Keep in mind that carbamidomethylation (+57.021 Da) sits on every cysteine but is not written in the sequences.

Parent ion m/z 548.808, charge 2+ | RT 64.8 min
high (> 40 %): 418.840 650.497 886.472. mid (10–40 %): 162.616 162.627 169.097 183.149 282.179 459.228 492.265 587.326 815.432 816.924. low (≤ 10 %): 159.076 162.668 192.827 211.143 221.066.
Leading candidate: LPALDLANNR (90%)
PTMs: none
Share of listed intensity explained: 51%
Bond coverage: 4 of 9
Residues whose order the peaks leave open: L4-D5, L6-R10
Peak annotations: 169.097 -> internal-PA | 183.149 -> a2 | 211.143 -> b2 | 282.179 -> b3 | 492.265 -> y9 2+ | 587.326 -> y5 | 815.432 -> y7 | 886.472 -> y8

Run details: Taxonomy: Carassius carassius. For digestion, trypsin was used. These spectra were measured on Q Exactive.